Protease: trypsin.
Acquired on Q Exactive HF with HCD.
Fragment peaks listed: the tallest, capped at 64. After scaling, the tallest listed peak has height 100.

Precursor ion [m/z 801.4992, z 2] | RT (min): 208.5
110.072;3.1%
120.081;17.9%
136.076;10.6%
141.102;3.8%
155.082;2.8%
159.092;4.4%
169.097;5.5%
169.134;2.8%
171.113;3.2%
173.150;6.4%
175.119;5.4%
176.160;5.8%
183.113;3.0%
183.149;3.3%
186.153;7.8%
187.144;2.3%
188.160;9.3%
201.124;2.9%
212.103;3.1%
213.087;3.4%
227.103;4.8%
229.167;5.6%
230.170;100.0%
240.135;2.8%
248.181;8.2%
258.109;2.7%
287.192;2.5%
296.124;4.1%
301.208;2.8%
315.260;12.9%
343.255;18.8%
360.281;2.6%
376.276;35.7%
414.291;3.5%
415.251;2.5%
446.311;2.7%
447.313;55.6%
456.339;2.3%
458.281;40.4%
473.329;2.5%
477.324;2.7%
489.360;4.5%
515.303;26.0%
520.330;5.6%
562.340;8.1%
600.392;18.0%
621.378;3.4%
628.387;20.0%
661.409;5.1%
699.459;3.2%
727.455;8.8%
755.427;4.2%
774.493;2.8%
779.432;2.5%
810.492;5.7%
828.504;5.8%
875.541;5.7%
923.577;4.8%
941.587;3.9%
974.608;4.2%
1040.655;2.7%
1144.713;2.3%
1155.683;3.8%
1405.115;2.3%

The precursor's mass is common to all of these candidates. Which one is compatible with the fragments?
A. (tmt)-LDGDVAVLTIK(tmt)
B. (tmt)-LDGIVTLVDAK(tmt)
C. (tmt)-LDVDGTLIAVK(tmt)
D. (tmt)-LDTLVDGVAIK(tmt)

B, i.e. (tmt)-LDGIVTLVDAK(tmt). The b and y ion matches total 6 for A, 17 for B, 4 for C and 5 for D.

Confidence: 0.99
Labelled peaks: {"cleaved tag": 230.170, "y2": 447.313, "b2": 458.281, "y1": 376.276, "b3": 515.303, "b4": 628.387, "b1": 343.255, "a4": 600.392, "a1": 315.260, "b5": 727.455, "y3": 562.340, "b6": 828.504, "b6-H2O": 810.492, "y6": 875.541, "y4": 661.409, "b7-H2O": 923.577, "y7": 974.608, "b7": 941.587, "b9": 1155.683, "internal GI": 171.113, "a5": 699.459, "internal VT-H2O": 183.113, "internal VT": 201.124, "y5": 774.493, "b8": 1040.655, "y9": 1144.713}